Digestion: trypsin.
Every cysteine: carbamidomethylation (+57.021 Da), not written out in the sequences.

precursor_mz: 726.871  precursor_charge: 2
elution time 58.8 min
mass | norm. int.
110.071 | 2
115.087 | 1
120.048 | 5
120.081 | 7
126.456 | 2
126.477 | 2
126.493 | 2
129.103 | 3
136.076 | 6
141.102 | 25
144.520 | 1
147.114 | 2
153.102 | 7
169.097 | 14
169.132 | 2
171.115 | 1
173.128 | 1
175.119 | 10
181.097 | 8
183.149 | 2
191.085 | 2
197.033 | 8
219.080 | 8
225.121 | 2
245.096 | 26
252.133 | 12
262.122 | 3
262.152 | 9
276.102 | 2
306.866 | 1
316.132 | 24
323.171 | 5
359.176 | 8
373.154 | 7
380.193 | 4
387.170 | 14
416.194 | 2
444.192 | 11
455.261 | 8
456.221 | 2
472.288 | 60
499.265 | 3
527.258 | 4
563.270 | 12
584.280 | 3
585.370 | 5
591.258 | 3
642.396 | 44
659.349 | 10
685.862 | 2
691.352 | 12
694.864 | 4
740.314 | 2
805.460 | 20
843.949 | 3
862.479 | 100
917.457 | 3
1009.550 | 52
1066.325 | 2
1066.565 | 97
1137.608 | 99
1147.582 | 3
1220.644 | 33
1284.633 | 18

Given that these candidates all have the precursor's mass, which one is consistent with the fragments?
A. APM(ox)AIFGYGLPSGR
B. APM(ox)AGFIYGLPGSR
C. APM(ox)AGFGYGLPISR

Option C, APM(ox)AGFGYGLPISR.

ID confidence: 0.99
Fragment ions: immonium F (120.081) | immonium Y (136.076) | a2 (141.102) | b2 (169.097) | y1 (175.119) | int. M(ox)A-CO (191.085) | int. M(ox)A (219.080) | int. PM(ox) (245.096) | b3-CH4SO (252.133) | y2 (262.152) | int. M(ox)AG (276.102) | b3 (316.132) | b4-CH4SO (323.171) | a4 (359.176) | int. PM(ox)AG (373.154) | b5-CH4SO (380.193) | b4 (387.170) | a5 (416.194) | b5 (444.192) | y4-NH3 (455.261) | y4 (472.288) | b6-CH4SO (527.258) | a6 (563.270) | b7-CH4SO (584.280) | y5 (585.370) | b6 (591.258) | y6 (642.396) | y13-CH4SO^2+ (659.349) | y13^2+ (691.352) | y7 (805.460) | y8 (862.479) | b10-CH4SO (917.457) | y9 (1009.550) | y10 (1066.565) | y11 (1137.608) | y12-CH4SO (1220.644) | y12 (1284.633)